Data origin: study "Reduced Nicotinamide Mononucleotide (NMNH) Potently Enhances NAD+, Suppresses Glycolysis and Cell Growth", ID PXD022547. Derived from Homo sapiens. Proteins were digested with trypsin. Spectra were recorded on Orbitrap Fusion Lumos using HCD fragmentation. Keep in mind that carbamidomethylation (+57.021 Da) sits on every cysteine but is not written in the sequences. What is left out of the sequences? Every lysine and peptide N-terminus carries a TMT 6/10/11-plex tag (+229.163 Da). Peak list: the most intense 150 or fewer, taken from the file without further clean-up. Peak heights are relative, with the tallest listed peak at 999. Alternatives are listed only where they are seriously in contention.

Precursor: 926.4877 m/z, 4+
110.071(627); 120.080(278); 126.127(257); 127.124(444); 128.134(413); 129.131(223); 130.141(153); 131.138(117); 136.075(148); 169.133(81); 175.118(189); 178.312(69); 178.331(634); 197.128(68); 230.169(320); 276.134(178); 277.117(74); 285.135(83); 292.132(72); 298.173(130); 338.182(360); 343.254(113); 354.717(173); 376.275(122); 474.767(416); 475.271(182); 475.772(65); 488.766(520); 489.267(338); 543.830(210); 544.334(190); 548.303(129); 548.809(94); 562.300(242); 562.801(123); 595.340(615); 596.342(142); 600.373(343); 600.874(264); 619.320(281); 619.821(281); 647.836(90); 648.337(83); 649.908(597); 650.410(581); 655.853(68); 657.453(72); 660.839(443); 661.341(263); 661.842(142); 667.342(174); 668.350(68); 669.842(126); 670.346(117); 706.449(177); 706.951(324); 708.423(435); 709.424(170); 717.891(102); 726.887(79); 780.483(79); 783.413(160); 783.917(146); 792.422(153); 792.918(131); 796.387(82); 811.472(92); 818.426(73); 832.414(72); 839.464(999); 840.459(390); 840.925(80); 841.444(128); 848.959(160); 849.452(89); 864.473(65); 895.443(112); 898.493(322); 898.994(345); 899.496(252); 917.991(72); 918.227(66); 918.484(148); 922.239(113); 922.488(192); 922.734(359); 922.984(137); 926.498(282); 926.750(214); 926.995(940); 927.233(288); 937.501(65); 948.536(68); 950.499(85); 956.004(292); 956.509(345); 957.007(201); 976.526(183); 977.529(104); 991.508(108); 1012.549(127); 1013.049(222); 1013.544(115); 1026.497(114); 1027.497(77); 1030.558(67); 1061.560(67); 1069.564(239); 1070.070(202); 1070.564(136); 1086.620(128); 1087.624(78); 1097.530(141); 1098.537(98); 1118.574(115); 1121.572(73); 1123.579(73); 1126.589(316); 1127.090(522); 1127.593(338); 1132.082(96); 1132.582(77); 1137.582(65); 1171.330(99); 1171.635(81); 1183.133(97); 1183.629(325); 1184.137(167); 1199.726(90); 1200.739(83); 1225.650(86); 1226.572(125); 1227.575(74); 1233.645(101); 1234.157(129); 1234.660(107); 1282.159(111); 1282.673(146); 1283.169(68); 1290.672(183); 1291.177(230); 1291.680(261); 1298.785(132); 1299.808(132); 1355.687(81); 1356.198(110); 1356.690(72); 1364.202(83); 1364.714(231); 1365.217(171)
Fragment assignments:
imm(H)	110.071
imm(F)	120.080
tag reporter	126.127
tag reporter	127.124
tag reporter	128.134
tag reporter	129.131
tag reporter	130.141
tag reporter	131.138
imm(Y)	136.075
y1	175.118
whole tag	230.169
int(HF)	285.135
b3^2+	298.173
y2	338.182
b1	343.254
b4^2+	354.717
b6^2+	488.766
b6^2+ isotope	489.267
b7^2+	562.300
b7^2+ isotope	562.801
b3	595.340
b3 isotope	596.342
b8^2+	619.320
b8^2+ isotope	619.821
b9-18^2+	660.839
b9-18^2+ isotope	661.341
b9-18^2+ 2nd isotope	661.842
y5	667.342
y5 isotope	668.350
b9^2+	669.842
b9^2+ isotope	670.346
b4	708.423
b4 isotope	709.424
b11^2+	783.413
b11^2+ isotope	783.917
y11^2+	792.422
y11^2+ isotope	792.918
y6	796.387
a5	811.472
b5	839.464
y26^4+	840.925
y12^2+	848.959
y7	895.443
y13^2+	898.493
y13^2+ isotope	898.994
y13^2+ 2nd isotope	899.496
precursor-17^4+	922.239
precursor-17^4+ isotope	922.488
precursor-17^4+ 2nd isotope	922.734
precursor-17^4+ 3rd isotope	922.984
y14^2+	956.004
y14^2+ isotope	956.509
y14^2+ 2nd isotope	957.007
b6	976.526
b6 isotope	977.529
y15^2+	1012.549
y15^2+ isotope	1013.049
y15^2+ 2nd isotope	1013.544
y8	1026.497
y8 isotope	1027.497
y16^2+	1069.564
y16^2+ isotope	1070.070
y16^2+ 2nd isotope	1070.564
y9	1097.530
y9 isotope	1098.537
b7	1123.579
y17^2+	1126.589
y17^2+ isotope	1127.090
y17^2+ 2nd isotope	1127.593
y18^2+	1183.133
y10	1226.572
y10 isotope	1227.575
y19^2+	1233.645
y19^2+ isotope	1234.157
y19^2+ 2nd isotope	1234.660
y20-17^2+	1282.159
y20^2+	1290.672
y20^2+ isotope	1291.177
y20^2+ 2nd isotope	1291.680
y21-17^2+	1355.687
y21-17^2+ isotope	1356.198
y21-17^2+ 2nd isotope	1356.690
y21^2+	1364.202
y21^2+ isotope	1364.714
y21^2+ 2nd isotope	1365.217
Suggested sequence: LHDLMHFNTLNNIDVIKEAMVESIEYR, 99%
Mods: only the fixed ones; Chemical formula: C159[13C]8H266N40[15N]2O48S2; Monoisotopic mass: 3701.9315 Da; Matched intensity: 63%; Bonds covered: 23 of 26; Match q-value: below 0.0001; Taxon: Homo sapiens; Order taken from the database: H2-D3, S23-E25